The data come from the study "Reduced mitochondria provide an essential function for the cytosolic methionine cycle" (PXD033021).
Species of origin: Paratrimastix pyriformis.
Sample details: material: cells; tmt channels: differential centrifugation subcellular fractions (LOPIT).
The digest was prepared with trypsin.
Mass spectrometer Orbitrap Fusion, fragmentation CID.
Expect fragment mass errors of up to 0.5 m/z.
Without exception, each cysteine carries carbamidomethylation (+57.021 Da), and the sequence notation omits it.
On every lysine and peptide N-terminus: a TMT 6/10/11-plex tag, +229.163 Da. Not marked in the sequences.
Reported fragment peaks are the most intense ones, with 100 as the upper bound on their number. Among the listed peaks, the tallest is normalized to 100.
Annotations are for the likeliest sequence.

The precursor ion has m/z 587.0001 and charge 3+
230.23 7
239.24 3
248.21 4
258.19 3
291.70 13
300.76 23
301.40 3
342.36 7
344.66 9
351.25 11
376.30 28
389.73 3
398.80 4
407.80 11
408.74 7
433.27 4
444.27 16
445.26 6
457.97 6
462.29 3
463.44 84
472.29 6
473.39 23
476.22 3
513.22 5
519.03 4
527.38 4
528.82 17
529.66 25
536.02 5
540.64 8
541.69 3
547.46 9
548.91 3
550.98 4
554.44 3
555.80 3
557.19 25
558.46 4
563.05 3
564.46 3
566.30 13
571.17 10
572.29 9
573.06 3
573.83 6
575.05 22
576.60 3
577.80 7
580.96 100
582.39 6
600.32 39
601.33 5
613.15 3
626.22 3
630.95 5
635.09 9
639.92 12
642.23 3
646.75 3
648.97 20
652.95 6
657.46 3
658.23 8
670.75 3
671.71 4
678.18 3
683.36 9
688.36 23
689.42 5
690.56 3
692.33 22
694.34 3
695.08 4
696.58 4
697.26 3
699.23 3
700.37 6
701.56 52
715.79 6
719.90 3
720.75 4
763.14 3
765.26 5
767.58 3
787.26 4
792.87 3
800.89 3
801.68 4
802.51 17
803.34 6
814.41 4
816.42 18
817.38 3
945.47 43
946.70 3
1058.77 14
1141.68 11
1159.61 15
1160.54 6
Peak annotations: [(376.30, "y(1)+ +K"), (463.44, "y(2)+ +S"), (600.32, "y(3)+ +H"), (300.76, "y(3)++"), (701.56, "y(4)+ +T"), (351.25, "y(4)++"), (814.41, "y(5)+ +L"), (407.80, "y(5)++"), (472.29, "y(6)++ +E"), (444.27, "b(2)+ +VD"), (557.19, "b(3)+ +L"), (688.36, "b(4)+ +M"), (344.66, "b(4)++"), (816.42, "b(5)+ +Q"), (945.47, "b(6)+ +E"), (473.39, "b(6)++"), (529.66, "b(7)++ +L"), (1159.61, "b(8)+ +T"), (648.97, "b(9)++ +H"), (692.33, "b(10)++ +S"), (582.39, "y(3)-H2O+"), (639.92, "b(9)-H2O++"), (683.36, "y(4)-H2O+ or b(10)-H2O++"), (601.33, "y(3)+ iso1"), (689.42, "b(4)+ iso1"), (817.38, "b(5)+ iso1"), (1160.54, "b(8)+ iso1")]
Interpretation: VDLMQELTHSK
How sure: very strong, 99%
Competing matches: nothing close
Modifications: only the fixed ones; Chemical formula: C71[13C]8H133N17[15N]2O23S; Monoisotopic mass: 1757.9752 Da; Bonds covered: 9 of 10; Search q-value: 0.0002; From protein: Ribosome production factor 1 (PAPYR_6219, A0ABQ8UI52); Order not fixed by the main ion series: V1-D2